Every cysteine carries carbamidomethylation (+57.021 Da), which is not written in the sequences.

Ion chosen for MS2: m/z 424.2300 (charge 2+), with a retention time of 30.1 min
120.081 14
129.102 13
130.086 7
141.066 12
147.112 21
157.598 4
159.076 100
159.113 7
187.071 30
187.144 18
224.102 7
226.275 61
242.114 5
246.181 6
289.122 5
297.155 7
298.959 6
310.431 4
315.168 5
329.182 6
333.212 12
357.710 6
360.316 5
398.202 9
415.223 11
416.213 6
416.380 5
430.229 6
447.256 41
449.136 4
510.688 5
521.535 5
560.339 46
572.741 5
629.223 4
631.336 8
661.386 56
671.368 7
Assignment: DATLNSVK
Probability correct: 99%
Mods: none; Elemental formula: C35H62N10O14; Precursor error: +0.9 ppm; Explained intensity: 65%; Cleavages seen: 6 of 7; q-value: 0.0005; Source protein: Uncharacterized protein (CHLRE_10g463370v5, A0A2K3DC16); Protein positions: 69-76; Neutral mass: 846.445 Da; Stretches of unproven order: D1-A2
Peaks accounted for:
120.081 14 ?
129.102 13 y(1)-H2O
130.086 7 y(1)-NH3
141.066 12 ?
147.112 21 y(1)
157.598 4 ?
159.076 100 a(2)
159.113 7 ?
187.071 30 b(2)
187.144 18 ?
224.102 7 ?
226.275 61 ?
242.114 5 ?
246.181 6 y(2)
289.122 5 ?
297.155 7 int(LNS-H2O)
298.959 6 ?
310.431 4 ?
315.168 5 int(LNS)
329.182 6 int(TLN)
333.212 12 y(3)
357.710 6 y(7)-H2O++
360.316 5 ?
398.202 9 ?
415.223 11 prec-H2O++
416.213 6 int(TLNS)
416.380 5 ?
430.229 6 y(4)-NH3
447.256 41 y(4)
449.136 4 ?
510.688 5 ?
521.535 5 ?
560.339 46 y(5)
572.741 5 ?
629.223 4 ?
631.336 8 ?
661.386 56 y(6)
671.368 7 ?

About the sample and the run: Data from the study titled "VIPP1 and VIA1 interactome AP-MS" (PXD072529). Species listed for the study: Synechocystis sp. PCC 6803 and Chlamydomonas reinhardtii. Sample conditions: extract: co-immunoprecipitation eluate, in-gel trypsin digest. Enzyme: trypsin. Precursors were fragmented using HCD.